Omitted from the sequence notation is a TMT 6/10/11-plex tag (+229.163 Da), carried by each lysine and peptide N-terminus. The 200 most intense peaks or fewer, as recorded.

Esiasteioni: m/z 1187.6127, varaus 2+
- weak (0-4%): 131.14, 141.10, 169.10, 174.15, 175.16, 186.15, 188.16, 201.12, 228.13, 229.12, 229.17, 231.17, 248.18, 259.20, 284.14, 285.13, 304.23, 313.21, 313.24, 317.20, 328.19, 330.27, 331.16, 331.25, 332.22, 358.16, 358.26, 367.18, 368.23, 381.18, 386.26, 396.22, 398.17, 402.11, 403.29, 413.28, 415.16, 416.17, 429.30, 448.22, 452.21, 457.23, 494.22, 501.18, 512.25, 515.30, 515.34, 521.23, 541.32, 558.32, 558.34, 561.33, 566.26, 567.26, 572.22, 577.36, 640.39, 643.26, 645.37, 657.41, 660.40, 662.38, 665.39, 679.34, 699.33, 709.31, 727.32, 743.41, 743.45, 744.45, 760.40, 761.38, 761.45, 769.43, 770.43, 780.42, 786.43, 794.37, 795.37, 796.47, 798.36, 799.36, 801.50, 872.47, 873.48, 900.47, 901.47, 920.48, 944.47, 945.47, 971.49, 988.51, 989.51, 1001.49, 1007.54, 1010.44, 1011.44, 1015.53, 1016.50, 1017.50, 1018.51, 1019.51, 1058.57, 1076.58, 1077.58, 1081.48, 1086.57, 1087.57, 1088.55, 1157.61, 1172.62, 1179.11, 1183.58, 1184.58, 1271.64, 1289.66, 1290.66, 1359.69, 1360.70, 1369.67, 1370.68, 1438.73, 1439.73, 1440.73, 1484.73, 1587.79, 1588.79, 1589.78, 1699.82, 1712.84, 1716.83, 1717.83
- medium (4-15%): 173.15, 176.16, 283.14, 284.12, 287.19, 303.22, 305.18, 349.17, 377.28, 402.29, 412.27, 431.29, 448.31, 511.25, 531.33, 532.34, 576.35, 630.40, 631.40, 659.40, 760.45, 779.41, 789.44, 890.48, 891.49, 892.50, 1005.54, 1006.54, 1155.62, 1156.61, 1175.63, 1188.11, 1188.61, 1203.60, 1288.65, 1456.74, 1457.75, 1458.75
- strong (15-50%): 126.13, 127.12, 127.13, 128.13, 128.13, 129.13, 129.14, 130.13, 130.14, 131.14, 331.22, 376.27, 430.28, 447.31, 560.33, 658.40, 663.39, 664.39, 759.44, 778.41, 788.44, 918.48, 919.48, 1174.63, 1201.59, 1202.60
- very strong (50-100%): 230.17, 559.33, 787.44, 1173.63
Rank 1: TVEVEMPADPANLDSEAK (prob. 99%)
Molecular formula: C96[13C]8H170N22[15N]2O36S; Calculated monoisotopic mass: 2373.2139 Da; Intensity explained: 91%; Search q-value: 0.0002; From protein: Acetyl-CoA carboxylase, isoform A (Acc, A1Z784); Protein positions: 2123-2140; Taxon: Drosophila melanogaster; Precursor neutral mass: 2373.211 Da
Fragment annotation: 787.44 is b5; 559.33 is b3; 1173.63 is y9; 230.17 is whole tag; 663.39 is y4; 1174.63 is y9+i; 788.44 is b5+i; 658.40 is b4; 918.48 is b6; 331.22 is b1; 127.13 is reporter; 447.31 is y2; 128.13 is reporter; 376.27 is y1; 128.13 is reporter; 127.12 is reporter; 130.13 is reporter; 430.28 is b2; 129.13 is reporter; 129.14 is reporter; 560.33 is b3+i; 131.14 is reporter; 1201.59 is b9; 126.13 is reporter; 130.14 is reporter; 1202.60 is b9+i; 759.44 is a5; 778.41 is y5; 919.48 is b6+i; 664.39 is y4+i; 531.33 is a3; 1457.75 is y12+i; 659.40 is b4+i; 284.12 is int(PAD); 891.49 is y6; 402.29 is a2; 303.22 is a1; 630.40 is a4; 1456.74 is y12; 1175.63 is y9+2i; 576.35 is y3; 1005.54 is y7; 890.48 is a6; 511.25 is int(PANLD); 283.14 is int(PAN); 448.31 is y2+i; 760.45 is a5+i; 779.41 is y5+i; 789.44 is b5+2i; 412.27 is b2-H2O; 1006.54 is y7+i; 1203.60 is b9+2i; 1155.62 is y9-H2O; 892.50 is y6+i; 1156.61 is y9-H2O+i; 431.29 is b2+i; 377.28 is y1+i; 1288.65 is y10; 631.40 is a4+i; 1458.75 is y12+2i; 532.34 is a3+i; 332.22 is b1+i; 396.22 is int(PANL); 920.48 is b6+2i; 1086.57 is b8; 769.43 is b5-H2O; 1076.58 is y8; 231.17 is whole tag+i; 645.37 is y4-H2O; 1289.66 is y10+i; 229.12 is int(VE); 398.17 is int(DPAN); 1087.57 is b8+i; 1588.79 is y13+i; 1157.61 is y9-H2O+2i; 1587.79 is y13; 415.16 is int(MPAD); 561.33 is b3+2i; 452.21 is int(PADPA); 169.10 is int(PA); 900.47 is b6-H2O; 1184.58 is b9-H2O+i; 577.36 is y3+i; 1439.73 is y12-NH3; 1438.73 is y12-H2O; 558.34 is y3-H2O; 1015.53 is b7; 1183.58 is b9-H2O; 358.16 is int(EVE); 1179.11 is parent-NH3(2+); 541.32 is b3-H2O; 1360.70 is y11+i; 988.51 is y7-NH3; 901.47 is b6-H2O+i; 512.25 is int(PANLD)+i; 1359.69 is y11; 566.26 is int(PADPAN); 1271.64 is y10-NH3; 665.39 is y4+2i; 141.10 is int(PA-CO); 1440.73 is y12-NH3+i; 304.23 is a1+i; 228.13 is int(NL); 285.13 is int(PAD)+i; 429.30 is y2-H2O; 660.40 is b4+2i; 1290.66 is y10+2i; 640.39 is b4-H2O; 1589.78 is y13+2i; 1077.58 is y8+i; 1369.67 is b11; 761.45 is a5+2i; 1716.83 is y14; 457.23 is int(VEVE); 358.26 is y1-H2O; 567.26 is int(PADPAN)+i; 1058.57 is y8-H2O; 284.14 is int(PAN)+i; 770.43 is b5-H2O+i; 761.38 is y5-NH3; 403.29 is a2+i; 989.51 is y7-NH3+i; 760.40 is y5-H2O; 201.12 is int(VE-CO); 780.42 is y5+2i; 328.19 is int(VEV); 381.18 is int(PADP); 416.17 is int(MPAD)+i; 1007.54 is y7+2i; 413.28 is b2-H2O+i; 131.14 is reporter

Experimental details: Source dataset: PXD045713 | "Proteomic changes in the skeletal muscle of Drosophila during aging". The sample was prepared from Drosophila melanogaster. Sample details: run type: fraction series; strain: w1118; material: thorax (skeletal muscle), male; mixed conditions: age 1 week and 8 weeks; fraction: 1. Digestion: trypsin. Fragmentation by HCD; spectra measured on Orbitrap Fusion.